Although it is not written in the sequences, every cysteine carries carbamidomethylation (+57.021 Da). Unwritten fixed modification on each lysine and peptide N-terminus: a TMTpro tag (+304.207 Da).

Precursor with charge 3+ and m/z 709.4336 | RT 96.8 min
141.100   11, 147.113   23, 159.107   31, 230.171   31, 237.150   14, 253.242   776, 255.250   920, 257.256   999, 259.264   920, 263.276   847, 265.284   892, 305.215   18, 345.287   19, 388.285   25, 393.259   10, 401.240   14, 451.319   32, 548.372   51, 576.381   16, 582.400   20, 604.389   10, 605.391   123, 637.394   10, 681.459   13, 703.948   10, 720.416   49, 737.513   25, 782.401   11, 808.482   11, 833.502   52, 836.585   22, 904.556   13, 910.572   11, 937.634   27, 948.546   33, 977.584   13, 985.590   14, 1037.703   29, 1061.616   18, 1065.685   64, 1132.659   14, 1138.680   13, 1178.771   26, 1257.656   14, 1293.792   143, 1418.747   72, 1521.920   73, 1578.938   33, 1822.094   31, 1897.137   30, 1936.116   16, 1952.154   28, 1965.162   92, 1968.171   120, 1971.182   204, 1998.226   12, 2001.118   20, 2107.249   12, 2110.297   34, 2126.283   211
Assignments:
* 451.319 = y1+ +K
* 548.372 = y2+ +P
* 605.391 = y3+ +G
* 720.416 = y4+ +D
* 833.502 = y5+ +L
* 948.546 = y6+ +D
* 1061.616 = y7+ +L
* 737.513 = b1+ +K
* 836.585 = b2+ +V
* 937.634 = b3+ +T
* 1065.685 = b4+ +Q
* 1178.771 = b5+ +L
* 1293.792 = b6+ +D
* 703.948 = b7++ +L
* 1521.920 = b8+ +D
* 1578.938 = b9+ +G
* 2126.283 = precursor+
* 305.215 = intact tag
Best match: KVTQLDLDGPK
Probability correct: 90%
Mods: only the fixed ones | Molecular formula: C77[13C]21H167N17[15N]6O27 | Mass error: -6.5 ppm | Matched intensity: 14% | Backbone bonds with an ion: 10 of 10 | Order not fixed by the main ion series: none

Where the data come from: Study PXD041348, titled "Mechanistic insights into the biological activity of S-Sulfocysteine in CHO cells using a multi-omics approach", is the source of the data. Source organism: Cricetulus griseus. Cell pellets lysed in RIPA, reduced/alkylated, on-bead trypsin digestion (KingFisher), TMTpro 16plex labeling, mixed, high-pH reversed-phase fractionation; nanoLC on Aurora C18 column with timsTOF Pro in DDA-PASEF positive mode. The sample was digested using trypsin. The data come from timsTOF Pro.